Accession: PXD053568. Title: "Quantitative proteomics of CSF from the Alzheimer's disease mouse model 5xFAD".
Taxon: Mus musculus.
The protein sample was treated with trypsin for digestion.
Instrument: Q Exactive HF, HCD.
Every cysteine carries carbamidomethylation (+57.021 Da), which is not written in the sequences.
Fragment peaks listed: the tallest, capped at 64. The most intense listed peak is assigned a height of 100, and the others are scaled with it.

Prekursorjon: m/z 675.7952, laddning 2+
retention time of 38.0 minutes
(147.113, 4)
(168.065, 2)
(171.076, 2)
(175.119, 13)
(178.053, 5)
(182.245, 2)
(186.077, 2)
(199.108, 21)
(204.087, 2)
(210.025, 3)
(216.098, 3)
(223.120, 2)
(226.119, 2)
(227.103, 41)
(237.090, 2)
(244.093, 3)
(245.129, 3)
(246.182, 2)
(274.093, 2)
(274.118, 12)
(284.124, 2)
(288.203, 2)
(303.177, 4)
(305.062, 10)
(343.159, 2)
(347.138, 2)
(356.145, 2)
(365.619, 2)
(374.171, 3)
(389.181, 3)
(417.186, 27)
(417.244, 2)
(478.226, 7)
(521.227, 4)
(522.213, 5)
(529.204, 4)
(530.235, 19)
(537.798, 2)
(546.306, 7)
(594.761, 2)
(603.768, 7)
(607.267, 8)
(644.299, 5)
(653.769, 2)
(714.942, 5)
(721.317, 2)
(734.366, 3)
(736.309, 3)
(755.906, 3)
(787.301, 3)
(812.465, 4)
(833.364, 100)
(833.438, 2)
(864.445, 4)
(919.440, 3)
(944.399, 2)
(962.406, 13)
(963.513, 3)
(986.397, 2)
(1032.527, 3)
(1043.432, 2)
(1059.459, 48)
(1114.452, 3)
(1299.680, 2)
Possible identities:
* GSFPEPEESSER [confident]
PTMs: none
Elemental formula: C56H83N15O24
Monoisotopic mass: 1349.5735 Da
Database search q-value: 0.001
From protein: Latent-transforming growth factor beta-binding protein 4 (Ltbp4, Q8K4G1)
Position in protein: 1549-1560
Organism: Mus musculus
Observed mass: 1349.576 Da
Residues the ladder does not order: G1-S2, S9-E11
Interpreted peaks:
(147.113, 4) ?
(168.065, 2) ?
(171.076, 2) ?
(175.119, 13) y(1)
(178.053, 5) ?
(182.245, 2) ?
(186.077, 2) ?
(199.108, 21) internal PE-CO
(204.087, 2) ?
(210.025, 3) ?
(216.098, 3) ?
(223.120, 2) ?
(226.119, 2) ?
(227.103, 41) internal PE
(237.090, 2) ?
(244.093, 3) ?
(245.129, 3) internal FP
(246.182, 2) ?
(274.093, 2) ?
(274.118, 12) b(3)-H2O
(284.124, 2) ?
(288.203, 2) ?
(303.177, 4) ?
(305.062, 10) ?
(343.159, 2) ?
(347.138, 2) ?
(356.145, 2) internal EPE
(365.619, 2) ?
(374.171, 3) y(3)-NH3
(389.181, 3) b(4)
(417.186, 27) y(7)++
(417.244, 2) ?
(478.226, 7) y(4)
(521.227, 4) y(9)-H2O++
(522.213, 5) ?
(529.204, 4) ?
(530.235, 19) y(9)++
(537.798, 2) ?
(546.306, 7) ?
(594.761, 2) y(10)-H2O++
(603.768, 7) y(10)++
(607.267, 8) y(5)
(644.299, 5) ?
(653.769, 2) ?
(714.942, 5) ?
(721.317, 2) ?
(734.366, 3) ?
(736.309, 3) y(6)
(755.906, 3) ?
(787.301, 3) ?
(812.465, 4) ?
(833.364, 100) y(7)
(833.438, 2) ?
(864.445, 4) ?
(919.440, 3) ?
(944.399, 2) y(8)-H2O
(962.406, 13) y(8)
(963.513, 3) ?
(986.397, 2) ?
(1032.527, 3) ?
(1043.432, 2) ?
(1059.459, 48) y(9)
(1114.452, 3) ?
(1299.680, 2) ?